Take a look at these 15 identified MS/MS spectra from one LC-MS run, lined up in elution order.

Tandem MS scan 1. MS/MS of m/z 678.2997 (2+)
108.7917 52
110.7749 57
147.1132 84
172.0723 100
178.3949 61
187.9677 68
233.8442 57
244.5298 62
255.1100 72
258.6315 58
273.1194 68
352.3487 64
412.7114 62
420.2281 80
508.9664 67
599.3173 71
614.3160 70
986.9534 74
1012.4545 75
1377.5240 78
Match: GNTATQM(+15.99)SEC(+57.02)LK, probability 0.90
Mass error: -0.6 ppm; Observed mass: 1354.585 Da
Fragment ions:
y1: 147.1132
y3: 420.2281
y8: 1012.4545
b2: 172.0723
b3: 273.1194
b3-H2O: 255.1100

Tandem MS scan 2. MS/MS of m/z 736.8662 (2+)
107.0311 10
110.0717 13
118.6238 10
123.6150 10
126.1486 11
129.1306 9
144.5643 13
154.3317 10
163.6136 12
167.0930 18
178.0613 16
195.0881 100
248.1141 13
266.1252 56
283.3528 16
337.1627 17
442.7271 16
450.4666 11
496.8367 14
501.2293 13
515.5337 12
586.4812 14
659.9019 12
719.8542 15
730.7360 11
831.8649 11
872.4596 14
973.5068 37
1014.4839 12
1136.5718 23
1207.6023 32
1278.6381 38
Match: GHAAYTQLQEQAR, probability 0.90
Mass error: +0.7 ppm; Observed mass: 1471.718 Da
Fragment ions:
y7: 872.4596
y8: 973.5068
y9: 1136.5718
y10: 1207.6023
y11: 1278.6381
b2: 195.0881
b3: 266.1252
b4: 337.1627
b3-H2O: 248.1141
a2: 167.0930
imm(H): 110.0717

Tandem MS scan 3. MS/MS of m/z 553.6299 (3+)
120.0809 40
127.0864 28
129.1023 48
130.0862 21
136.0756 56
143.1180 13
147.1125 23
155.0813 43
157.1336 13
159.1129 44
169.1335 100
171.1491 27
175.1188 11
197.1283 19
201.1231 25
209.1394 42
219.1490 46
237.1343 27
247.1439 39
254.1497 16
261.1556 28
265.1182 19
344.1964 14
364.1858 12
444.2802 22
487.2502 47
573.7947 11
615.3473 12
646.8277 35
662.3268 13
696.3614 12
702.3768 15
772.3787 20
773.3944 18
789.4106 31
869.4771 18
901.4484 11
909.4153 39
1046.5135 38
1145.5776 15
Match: IGPVFVEQSSKPENK, probability 0.99
Mass error: +0.2 ppm; Observed mass: 1657.868 Da
Fragment ions:
y1: 147.1125
y2: 261.1556
y4: 487.2502
y5: 615.3473
y6: 702.3768
y7: 789.4106
y9: 1046.5135
y10: 1145.5776
y11²⁺: 646.8277
y12²⁺: 696.3614
y14²⁺: 773.3944
y1-H2O: 129.1023
y1-NH3: 130.0862
y7-NH3: 772.3787
a2: 143.1180
internal-GPV: 254.1497
internal-PVF: 344.1964
imm(F): 120.0809

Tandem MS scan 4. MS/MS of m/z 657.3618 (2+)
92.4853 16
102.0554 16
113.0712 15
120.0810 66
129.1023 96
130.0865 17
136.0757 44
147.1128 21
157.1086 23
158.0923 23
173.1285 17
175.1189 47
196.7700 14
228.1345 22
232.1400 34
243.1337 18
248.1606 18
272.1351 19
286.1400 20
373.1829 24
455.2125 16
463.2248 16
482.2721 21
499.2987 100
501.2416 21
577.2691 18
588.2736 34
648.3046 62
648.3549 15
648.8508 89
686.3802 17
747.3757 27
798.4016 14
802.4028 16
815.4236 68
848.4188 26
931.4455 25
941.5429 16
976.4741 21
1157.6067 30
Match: RSESLIEPLGGR, probability 0.99
Mass error: -0.7 ppm; Observed mass: 1312.709 Da
Fragment ions:
y1: 175.1189
y2: 232.1400
y5: 499.2987
y9: 941.5429
y11: 1157.6067
b3: 373.1829
b6: 686.3802
b7: 815.4236
y1-H2O: 157.1086
y1-NH3: 158.0923
y3-NH3: 272.1351
y5-NH3: 482.2721
b7-NH3: 798.4016
p-H2O²⁺: 648.3549
p-NH3²⁺: 648.8508
internal-LGG: 228.1345
internal-IE: 243.1337
imm(E): 102.0554

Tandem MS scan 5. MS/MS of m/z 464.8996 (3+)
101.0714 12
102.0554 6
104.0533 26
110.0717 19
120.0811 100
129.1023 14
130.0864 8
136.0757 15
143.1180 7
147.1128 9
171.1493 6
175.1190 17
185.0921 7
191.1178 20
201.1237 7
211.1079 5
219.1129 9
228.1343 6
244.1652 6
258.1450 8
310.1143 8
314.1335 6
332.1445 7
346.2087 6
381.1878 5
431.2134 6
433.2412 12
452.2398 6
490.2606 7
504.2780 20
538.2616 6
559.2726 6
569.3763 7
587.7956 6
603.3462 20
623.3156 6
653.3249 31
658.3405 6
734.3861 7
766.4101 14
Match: FAVGDHIYSVER, probability 0.99
Mass error: -4.6 ppm; Observed mass: 1391.677 Da
Fragment ions:
y1: 175.1190
y4: 490.2606
y5: 653.3249
y6: 766.4101
y7²⁺: 452.2398
y9²⁺: 538.2616
y10²⁺: 587.7956
y11²⁺: 623.3156
b2: 219.1129
a2: 191.1178
internal-AVG: 228.1343
internal-GDH: 310.1143
imm(E): 102.0554
imm(H): 110.0717
imm(F): 120.0811
imm(Y): 136.0757
Likely co-fragmented peptide: TTEVQVMVASAQK [z=3] - y1 147.1128, b3 332.1445, y3 346.2087, b4 431.2134, y4 433.2412, y5 504.2780, b5 559.2726, y6 603.3462, b6 658.3405, y7 734.3861

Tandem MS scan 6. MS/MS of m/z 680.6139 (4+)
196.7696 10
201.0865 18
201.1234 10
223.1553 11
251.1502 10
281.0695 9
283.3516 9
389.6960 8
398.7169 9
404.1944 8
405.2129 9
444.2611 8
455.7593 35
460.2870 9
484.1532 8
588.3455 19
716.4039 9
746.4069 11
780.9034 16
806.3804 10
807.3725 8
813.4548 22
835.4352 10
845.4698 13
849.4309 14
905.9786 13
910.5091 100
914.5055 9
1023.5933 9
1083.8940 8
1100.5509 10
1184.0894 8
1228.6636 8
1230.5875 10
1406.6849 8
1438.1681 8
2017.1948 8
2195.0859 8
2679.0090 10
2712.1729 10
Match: GVGPDKDHVYLQLHHLPPQQLATR, probability 0.90
Mass error: -3.3 ppm; Observed mass: 2718.426 Da
Fragment ions:
y4: 460.2870
y5: 588.3455
y6: 716.4039
y7: 813.4548
y8: 910.5091
y8²⁺: 455.7593
y9: 1023.5933
b8: 806.3804
y7-NH3²⁺: 398.7169
internal-LH-CO: 223.1553
internal-LH: 251.1502
internal-YLQ: 405.2129

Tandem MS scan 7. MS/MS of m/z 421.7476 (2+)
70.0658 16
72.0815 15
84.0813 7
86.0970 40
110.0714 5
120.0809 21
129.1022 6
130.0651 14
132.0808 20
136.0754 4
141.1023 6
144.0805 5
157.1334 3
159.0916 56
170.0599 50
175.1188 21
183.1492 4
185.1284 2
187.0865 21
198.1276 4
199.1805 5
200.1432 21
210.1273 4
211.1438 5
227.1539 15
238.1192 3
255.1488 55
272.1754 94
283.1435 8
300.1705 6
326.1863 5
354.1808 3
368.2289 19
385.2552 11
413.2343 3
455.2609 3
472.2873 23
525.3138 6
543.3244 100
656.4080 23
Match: WIASPLR, probability 0.99
Mass error: -0.4 ppm; Observed mass: 841.481 Da
Fragment ions:
y1: 175.1188
y3: 385.2552
y4: 472.2873
y5: 543.3244
y6: 656.4080
b2: 300.1705
y3-NH3: 368.2289
y4-NH3: 455.2609
y5-H2O: 525.3138
a2: 272.1754
p-NH3²⁺: 413.2343
internal-IA-CO: 157.1334
internal-PL-CO: 183.1492
internal-IA: 185.1284
internal-PL: 211.1438
imm(P): 70.0658
imm(L/I): 86.0970
imm(W): 159.0916

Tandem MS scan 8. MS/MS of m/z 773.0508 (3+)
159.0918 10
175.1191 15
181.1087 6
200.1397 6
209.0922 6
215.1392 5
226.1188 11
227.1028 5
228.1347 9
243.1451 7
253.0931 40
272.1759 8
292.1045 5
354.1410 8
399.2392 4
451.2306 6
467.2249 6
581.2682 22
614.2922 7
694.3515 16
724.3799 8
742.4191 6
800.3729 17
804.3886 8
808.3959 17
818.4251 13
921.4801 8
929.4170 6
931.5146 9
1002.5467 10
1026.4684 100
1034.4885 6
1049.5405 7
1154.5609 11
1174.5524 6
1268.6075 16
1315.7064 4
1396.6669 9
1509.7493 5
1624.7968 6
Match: HDTININLQNKPEWYFER, probability 0.99
Mass error: +0.8 ppm; Observed mass: 2316.131 Da
Fragment ions:
y1: 175.1191
y3: 451.2306
y3²⁺: 226.1188
y4: 614.2922
y5: 800.3729
y6: 929.4170
y7: 1026.4684
y8: 1154.5609
y9: 1268.6075
y10: 1396.6669
y11: 1509.7493
b2: 253.0931
b3: 354.1410
b4: 467.2249
b5: 581.2682
b6: 694.3515
b7: 808.3959
b8: 921.4801
b9: 1049.5405
internal-IN-CO: 200.1397
internal-PE-H2O: 209.0922
internal-TI: 215.1392
internal-PE: 227.1028
internal-IN: 228.1347
internal-NK: 243.1451
imm(W): 159.0918

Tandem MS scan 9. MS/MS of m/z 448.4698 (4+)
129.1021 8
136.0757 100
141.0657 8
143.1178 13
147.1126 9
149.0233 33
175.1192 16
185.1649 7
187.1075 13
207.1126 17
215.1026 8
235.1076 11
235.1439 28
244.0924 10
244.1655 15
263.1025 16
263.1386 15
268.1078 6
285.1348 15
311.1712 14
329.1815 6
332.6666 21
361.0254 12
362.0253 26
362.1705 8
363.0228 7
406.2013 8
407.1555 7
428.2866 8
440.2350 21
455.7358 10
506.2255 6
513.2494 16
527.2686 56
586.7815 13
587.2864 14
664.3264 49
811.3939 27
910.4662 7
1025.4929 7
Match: VYADGIFDVFHSGHAR, probability 0.99
Mass error: -2.0 ppm; Observed mass: 1789.850 Da
Fragment ions:
y1: 175.1192
y4: 440.2350
y5: 527.2686
y6: 664.3264
y6²⁺: 332.6666
y7: 811.3939
y7²⁺: 406.2013
y8: 910.4662
y8²⁺: 455.7358
y9: 1025.4929
y9²⁺: 513.2494
y10²⁺: 586.7815
b2: 263.1386
b5: 506.2255
a2: 235.1439
internal-DV-CO: 187.1075
internal-YA-CO: 207.1126
internal-DV: 215.1026
internal-YA: 235.1076
internal-ADG: 244.0924
internal-FD: 263.1025
internal-FH: 285.1348
internal-FDV: 362.1705
internal-YADG: 407.1555
imm(Y): 136.0757
y10²⁺ iso1: 587.2864

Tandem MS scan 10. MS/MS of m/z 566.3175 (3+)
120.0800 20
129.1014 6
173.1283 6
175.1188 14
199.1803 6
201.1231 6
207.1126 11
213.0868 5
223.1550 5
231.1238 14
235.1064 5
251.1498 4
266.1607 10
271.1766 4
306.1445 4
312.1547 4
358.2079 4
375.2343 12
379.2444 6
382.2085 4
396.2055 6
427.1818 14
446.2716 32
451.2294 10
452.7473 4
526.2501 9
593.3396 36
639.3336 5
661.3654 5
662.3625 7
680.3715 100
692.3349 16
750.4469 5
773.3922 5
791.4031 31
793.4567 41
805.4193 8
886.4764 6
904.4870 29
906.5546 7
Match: KHPDVDVLISFASLR, probability 0.99
Mass error: -0.1 ppm; Observed mass: 1695.931 Da
Fragment ions:
y1: 175.1188
y3: 375.2343
y4: 446.2716
y5: 593.3396
y6: 680.3715
y7: 793.4567
b2: 266.1607
b6: 692.3349
b7: 791.4031
b7²⁺: 396.2055
b8: 904.4870
b8²⁺: 452.7473
y2-NH3: 271.1766
y3-NH3: 358.2079
y6-H2O: 662.3625
b7-H2O: 773.3922
b8-H2O: 886.4764
internal-IS-CO: 173.1283
internal-IS: 201.1231
internal-SF-CO: 207.1126
internal-PD: 213.0868
internal-SF: 235.1064
internal-SFA: 306.1445
internal-PDV: 312.1547
internal-PDVD: 427.1818
internal-PDVDV: 526.2501
internal-PDVDVL: 639.3336
imm(F): 120.0800

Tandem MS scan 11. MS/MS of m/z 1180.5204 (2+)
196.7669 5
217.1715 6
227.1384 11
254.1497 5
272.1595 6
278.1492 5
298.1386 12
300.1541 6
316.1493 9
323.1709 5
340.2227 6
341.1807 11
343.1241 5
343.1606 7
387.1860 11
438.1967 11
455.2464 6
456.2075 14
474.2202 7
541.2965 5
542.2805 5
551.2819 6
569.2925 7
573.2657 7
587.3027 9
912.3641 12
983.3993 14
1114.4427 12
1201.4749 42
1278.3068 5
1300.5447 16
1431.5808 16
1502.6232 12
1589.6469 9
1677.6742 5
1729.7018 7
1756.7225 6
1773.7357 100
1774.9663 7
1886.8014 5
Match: SALDSLPSSAMVSMAC(+57.02)C(+57.02)ATGSTR, probability 0.99
Mass error: -0.6 ppm; Observed mass: 2359.026 Da
Fragment ions:
y8: 912.3641
y9: 983.3993
y10: 1114.4427
y11: 1201.4749
y12: 1300.5447
y13: 1431.5808
y14: 1502.6232
y15: 1589.6469
y17: 1773.7357
y18: 1886.8014
b3: 272.1595
b4: 387.1860
b5: 474.2202
b6: 587.3027
y17-NH3: 1756.7225
b3-H2O: 254.1497
b5-H2O: 456.2075
b6-H2O: 569.2925
internal-LDS-H2O: 298.1386
internal-ALD: 300.1541
internal-LDS: 316.1493
internal-PSSA: 343.1606
internal-PSSAMV: 573.2657

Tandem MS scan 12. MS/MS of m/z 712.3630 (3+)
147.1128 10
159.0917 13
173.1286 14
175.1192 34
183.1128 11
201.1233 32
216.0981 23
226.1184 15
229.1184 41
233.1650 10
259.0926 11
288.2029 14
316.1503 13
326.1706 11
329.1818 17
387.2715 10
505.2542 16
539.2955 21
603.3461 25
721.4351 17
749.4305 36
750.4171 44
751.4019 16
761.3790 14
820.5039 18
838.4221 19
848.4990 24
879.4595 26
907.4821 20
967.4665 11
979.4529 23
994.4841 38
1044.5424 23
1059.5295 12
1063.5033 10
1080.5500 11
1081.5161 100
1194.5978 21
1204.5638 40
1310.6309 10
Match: TNLIVNYLPQSMTQDELR, probability 0.90
Mass error: -2.7 ppm; Observed mass: 2134.067 Da
Fragment ions:
y1: 175.1192
y2: 288.2029
y6: 761.3790
y8: 979.4529
y10: 1204.5638
b2: 216.0981
b3: 329.1818
Likely co-fragmented peptide: LDISDEFSEVIR [z=2] - b2 229.1184, y3 387.2715, y5 603.3461, y6 750.4171, y7 879.4595, y8 994.4841, y9 1081.5161, y10 1194.5978

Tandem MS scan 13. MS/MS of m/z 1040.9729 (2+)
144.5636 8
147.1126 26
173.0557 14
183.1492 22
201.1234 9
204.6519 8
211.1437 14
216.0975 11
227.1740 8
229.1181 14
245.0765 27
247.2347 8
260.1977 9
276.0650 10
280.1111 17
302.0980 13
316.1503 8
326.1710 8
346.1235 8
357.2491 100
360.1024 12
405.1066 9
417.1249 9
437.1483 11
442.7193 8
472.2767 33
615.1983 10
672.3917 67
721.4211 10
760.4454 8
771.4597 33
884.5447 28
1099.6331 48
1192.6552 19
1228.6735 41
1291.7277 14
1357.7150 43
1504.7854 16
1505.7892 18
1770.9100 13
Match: GDEDC(+57.02)FEESQLVSLDPIK, probability 0.99
Mass error: +0.3 ppm; Observed mass: 2079.931 Da
Fragment ions:
y1: 147.1126
y2: 260.1977
y3: 357.2491
y4: 472.2767
y6: 672.3917
y7: 771.4597
y8: 884.5447
y10: 1099.6331
y11: 1228.6735
y12: 1357.7150
y13: 1504.7854
b2: 173.0557
b3: 302.0980
b4: 417.1249
internal-PI-CO: 183.1492
internal-SL: 201.1234
internal-PI: 211.1437
internal-SQ: 216.0975
internal-LD: 229.1181
internal-DE: 245.0765
internal-DC(+57.02): 276.0650
internal-SLD: 316.1503
internal-LDP: 326.1710
internal-EES: 346.1235
internal-DED: 360.1024
internal-EDC(+57.02): 405.1066
internal-C(+57.02)FE: 437.1483
y13 iso1: 1505.7892

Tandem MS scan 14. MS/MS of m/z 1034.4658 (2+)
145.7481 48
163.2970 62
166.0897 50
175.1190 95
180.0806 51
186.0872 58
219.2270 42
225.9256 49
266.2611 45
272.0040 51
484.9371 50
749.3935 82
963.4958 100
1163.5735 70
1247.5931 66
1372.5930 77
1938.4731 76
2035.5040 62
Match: GQEDLM(+15.99)NTAEDVADQFLR, probability 0.90
Mass error: -2.2 ppm; Observed mass: 2066.917 Da
Fragment ions:
y1: 175.1190
y6: 749.3935
y8: 963.4958
y10: 1163.5735
b2: 186.0872
y11-NH3: 1247.5931

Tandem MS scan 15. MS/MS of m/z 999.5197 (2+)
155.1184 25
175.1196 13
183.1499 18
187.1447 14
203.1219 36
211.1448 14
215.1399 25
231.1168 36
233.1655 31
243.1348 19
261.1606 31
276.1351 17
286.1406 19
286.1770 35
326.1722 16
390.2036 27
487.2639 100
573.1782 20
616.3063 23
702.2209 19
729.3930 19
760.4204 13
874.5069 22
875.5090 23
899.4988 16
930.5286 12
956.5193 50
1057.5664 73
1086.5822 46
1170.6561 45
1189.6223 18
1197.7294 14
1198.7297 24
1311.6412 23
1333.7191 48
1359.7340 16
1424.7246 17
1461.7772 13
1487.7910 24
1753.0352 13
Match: FLEFQYLTGGLIEPGTGR, probability 0.98
Mass error: -0.5 ppm; Observed mass: 1997.025 Da
Fragment ions:
y1: 175.1196
y5: 487.2639
y6: 616.3063
y7: 729.3930
y9: 899.4988
y10: 956.5193
y11: 1057.5664
y12: 1170.6561
y13: 1333.7191
y14: 1461.7772
b2: 261.1606
b3: 390.2036
a2: 233.1655
internal-LT-CO: 187.1447
internal-LT: 215.1399
internal-LE: 243.1348
internal-FQ: 276.1351

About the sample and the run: Taxon: Dicentrarchus labrax. European seabass juveniles were fed plant-based diets with four dietary methionine levels (0.77%, 1%, 1.36% and 1.66% w/w; 1% is the reference diet) for 85 days in triplicate tanks. Liver proteomes of three fish per tank (nine per diet) were compared by label-free shotgun proteomics to assess the hepatic response to methionine supplementation. Experimental condition: material: liver; time: 85 days of feeding. The digestion used trypsin. Instrument of acquisition: Q Exactive.